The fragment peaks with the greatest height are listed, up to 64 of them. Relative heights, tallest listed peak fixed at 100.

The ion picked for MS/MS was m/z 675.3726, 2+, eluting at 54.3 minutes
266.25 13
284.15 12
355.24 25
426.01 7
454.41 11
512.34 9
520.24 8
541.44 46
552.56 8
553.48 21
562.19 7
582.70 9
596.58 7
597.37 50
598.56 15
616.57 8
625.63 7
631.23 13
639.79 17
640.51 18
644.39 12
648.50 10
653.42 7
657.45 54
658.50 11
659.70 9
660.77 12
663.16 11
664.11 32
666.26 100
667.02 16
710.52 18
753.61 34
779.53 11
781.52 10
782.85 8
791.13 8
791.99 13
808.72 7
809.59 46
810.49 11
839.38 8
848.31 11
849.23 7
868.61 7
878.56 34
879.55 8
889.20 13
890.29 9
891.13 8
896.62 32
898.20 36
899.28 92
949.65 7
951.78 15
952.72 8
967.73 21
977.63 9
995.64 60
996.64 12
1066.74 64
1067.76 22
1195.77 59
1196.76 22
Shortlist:
* VSR[Label:13C(6)15N(4)]EDIVSVAEK[Label:13C(6)15N(2)] [very high]
Modified residues: a heavy SILAC label on R3 and a heavy SILAC label on K12 | Precursor mass error: -0.8 ppm | Bonds covered: 8 of 11 | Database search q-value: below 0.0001 | Source protein: Uncharacterized protein (NWMN_1187, A0A0H3KCG1) | Residues: 395-406 | Species: Staphylococcus aureus | Measured neutral mass: 1348.731 Da | Residues whose order the peaks leave open: V1-S2, R3-D5
Labelled peaks: [(284.15, "y2"), (355.24, "y3"), (454.41, "y4"), (541.44, "y5"), (640.51, "y6"), (753.61, "y7"), (582.70, "y10^2"), (597.37, "b5"), (710.52, "b6"), (809.59, "b7"), (896.62, "b8"), (995.64, "b9"), (1066.74, "b10"), (1195.77, "b11"), (266.25, "y2-18"), (426.01, "y8-18^2"), (878.56, "b8-18"), (977.63, "b9-18"), (967.73, "a9"), (666.26, "precursor-18^2"), (598.56, "b5 M+1"), (810.49, "b7 M+1"), (996.64, "b9 M+1"), (1067.76, "b10 M+1"), (1196.76, "b11 M+1")]

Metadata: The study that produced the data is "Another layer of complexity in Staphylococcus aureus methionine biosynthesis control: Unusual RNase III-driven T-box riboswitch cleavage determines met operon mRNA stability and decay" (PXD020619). The biological material was derived from Staphylococcus aureus subsp. aureus str. Newman. Cleaved with trypsin. Fragmentation was done with CID. Fragment masses are of low resolution, good to about 0.5 m/z.